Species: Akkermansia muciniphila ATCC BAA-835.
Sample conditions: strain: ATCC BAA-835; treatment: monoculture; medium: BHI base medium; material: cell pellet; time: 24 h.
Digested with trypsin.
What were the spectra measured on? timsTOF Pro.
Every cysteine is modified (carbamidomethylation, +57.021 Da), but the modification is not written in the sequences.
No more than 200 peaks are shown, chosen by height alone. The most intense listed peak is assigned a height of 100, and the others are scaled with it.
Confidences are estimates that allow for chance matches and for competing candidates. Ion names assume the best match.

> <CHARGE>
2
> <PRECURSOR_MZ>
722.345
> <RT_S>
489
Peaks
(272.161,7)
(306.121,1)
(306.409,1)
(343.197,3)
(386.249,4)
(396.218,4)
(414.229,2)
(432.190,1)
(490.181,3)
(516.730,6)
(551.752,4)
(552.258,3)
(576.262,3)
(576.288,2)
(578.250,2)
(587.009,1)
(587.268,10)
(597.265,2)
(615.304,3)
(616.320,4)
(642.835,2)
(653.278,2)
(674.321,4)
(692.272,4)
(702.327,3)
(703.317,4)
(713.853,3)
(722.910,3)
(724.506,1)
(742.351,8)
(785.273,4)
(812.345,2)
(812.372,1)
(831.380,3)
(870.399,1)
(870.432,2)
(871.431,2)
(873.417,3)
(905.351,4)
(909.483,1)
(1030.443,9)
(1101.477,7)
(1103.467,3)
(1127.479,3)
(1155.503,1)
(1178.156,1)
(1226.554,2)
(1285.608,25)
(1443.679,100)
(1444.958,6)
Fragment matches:
742.351  y6+
870.432  y8+
1030.443  y9+
1101.477  y10+
1285.608  y12+
272.161  b3+
343.197  b4+
414.229  b5+
702.327  b8+
1127.479  b11+
1226.554  b12+
1155.503  y11-NH3+
578.250  y11-NH3++
396.218  b5-H2O+
812.372  b9-H2O+
1443.679  precursor+
871.431  y8+ isotope
First choice: SALAACGAQCHVAK, probability 0.99
Theoretical neutral mass: 1442.6759 Da
Backbone bonds with an ion: 8 of 13
Species: Akkermansia muciniphila
Neutral mass: 1442.675 Da
Order not fixed by the main ion series: S1-A2, G7-A8, Q9-H11, A13-K14